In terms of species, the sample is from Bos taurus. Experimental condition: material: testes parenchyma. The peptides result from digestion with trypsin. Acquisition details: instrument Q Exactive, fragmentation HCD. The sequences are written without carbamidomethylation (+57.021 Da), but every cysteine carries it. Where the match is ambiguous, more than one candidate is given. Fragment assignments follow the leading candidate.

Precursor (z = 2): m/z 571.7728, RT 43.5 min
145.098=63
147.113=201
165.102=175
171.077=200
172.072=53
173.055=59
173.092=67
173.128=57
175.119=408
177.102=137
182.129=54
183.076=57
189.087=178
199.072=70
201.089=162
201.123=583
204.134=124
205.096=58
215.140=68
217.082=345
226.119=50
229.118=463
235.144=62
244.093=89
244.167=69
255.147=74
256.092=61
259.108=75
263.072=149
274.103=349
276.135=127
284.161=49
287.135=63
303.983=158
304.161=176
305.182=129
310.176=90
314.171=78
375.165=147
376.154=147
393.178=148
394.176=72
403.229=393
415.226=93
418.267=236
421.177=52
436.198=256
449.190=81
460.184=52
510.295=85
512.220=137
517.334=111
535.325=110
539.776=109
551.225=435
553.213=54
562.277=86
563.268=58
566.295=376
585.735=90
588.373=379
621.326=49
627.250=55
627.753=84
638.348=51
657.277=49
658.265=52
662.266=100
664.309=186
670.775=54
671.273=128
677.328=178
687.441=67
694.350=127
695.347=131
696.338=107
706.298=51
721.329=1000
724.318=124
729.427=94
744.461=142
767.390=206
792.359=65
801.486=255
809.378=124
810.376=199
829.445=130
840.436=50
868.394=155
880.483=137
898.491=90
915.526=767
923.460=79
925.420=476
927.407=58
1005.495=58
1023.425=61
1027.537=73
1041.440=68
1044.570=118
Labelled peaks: {"y1 +K": 147.113, "y2 +Y": 310.176, "y4 +SL": 510.295, "y5 +Q": 638.348, "y6 +E": 767.390, "y7 +I": 880.483, "b2 +M[Oxidation]D": 263.072, "b3 +I": 376.154, "y5-NH3": 621.326, "b2-CH4SO": 199.072, "parent-CH4SO++": 539.776, "parent-NH3++": 563.268}
What it could be: {"M[Oxidation]DIEQSLYK": 0.90}
Modifications: oxidation on M1 | Precursor mass error: -1.3 ppm | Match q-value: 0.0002 | Source protein: SWI/SNF related, matrix associated, actin dependent regulator of chromatin, subfamily a, member 1 (SMARCA1, A0AAA9T5D6) | Neutral mass: 1141.531 Da | Stretches of unproven order: M1-D2, S6-L7
Apparently also in the isolation window: VENGGVAVLTGK (2+), giving y2 204.134, b2 229.118, y3 305.182, y4 418.267, y5 517.334, y6 588.373, y7 687.441, y8 744.461, y9 801.486, y10 915.526, y11 1044.570